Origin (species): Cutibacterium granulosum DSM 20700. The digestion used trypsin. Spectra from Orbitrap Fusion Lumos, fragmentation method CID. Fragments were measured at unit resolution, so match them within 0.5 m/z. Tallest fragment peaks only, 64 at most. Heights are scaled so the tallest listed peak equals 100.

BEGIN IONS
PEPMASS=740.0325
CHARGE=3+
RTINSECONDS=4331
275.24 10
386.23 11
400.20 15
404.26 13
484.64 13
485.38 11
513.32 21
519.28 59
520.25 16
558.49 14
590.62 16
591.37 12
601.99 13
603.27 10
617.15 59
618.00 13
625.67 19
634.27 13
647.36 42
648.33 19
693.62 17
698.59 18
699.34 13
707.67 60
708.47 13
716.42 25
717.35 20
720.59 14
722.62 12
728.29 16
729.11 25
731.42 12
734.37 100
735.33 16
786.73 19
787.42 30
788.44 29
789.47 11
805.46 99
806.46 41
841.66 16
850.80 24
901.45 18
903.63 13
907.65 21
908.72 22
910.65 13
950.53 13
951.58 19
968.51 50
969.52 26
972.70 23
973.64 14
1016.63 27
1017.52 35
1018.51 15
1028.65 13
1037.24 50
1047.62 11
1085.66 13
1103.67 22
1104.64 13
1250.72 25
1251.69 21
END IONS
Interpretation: NADVLKDFLSFYASQDEQK - 90%
Molecular formula: C99H148N24O34 | Explained intensity: 65% | Bond coverage: 12 of 18 | Neutral mass: 2217.076 Da | Residues whose order the peaks leave open: N1-V4, K6-F8, Q18-K19
Explained peaks: 275.24 (y2) | 404.26 (y3) | 519.28 (y4) | 647.36 (y5) | 734.37 (y6) | 805.46 (y7) | 968.51 (y8) | 558.49 (y9²⁺) | 601.99 (y10²⁺) | 400.20 (b4) | 513.32 (b5) | 903.63 (b8) | 1016.63 (b9) | 1103.67 (b10) | 1250.72 (b11) | 707.67 (b12²⁺) | 786.73 (b14²⁺) | 850.80 (b15²⁺) | 972.70 (b17²⁺) | 386.23 (y3-H2O) | 716.42 (y6-H2O) | 787.42 (y7-H2O) | 1085.66 (b10-H2O) | 617.15 (b11-H2O²⁺) | 698.59 (b12-H2O²⁺) | 841.66 (b15-H2O²⁺) | 950.53 (y8-H2O or y16-H2O²⁺) | 520.25 (y4 iso1) | 648.33 (y5 iso1) | 735.33 (y6 iso1) | 806.46 (y7 iso1) | 969.52 (y8 iso1) | 1104.64 (b10 iso1) | 1251.69 (b11 iso1)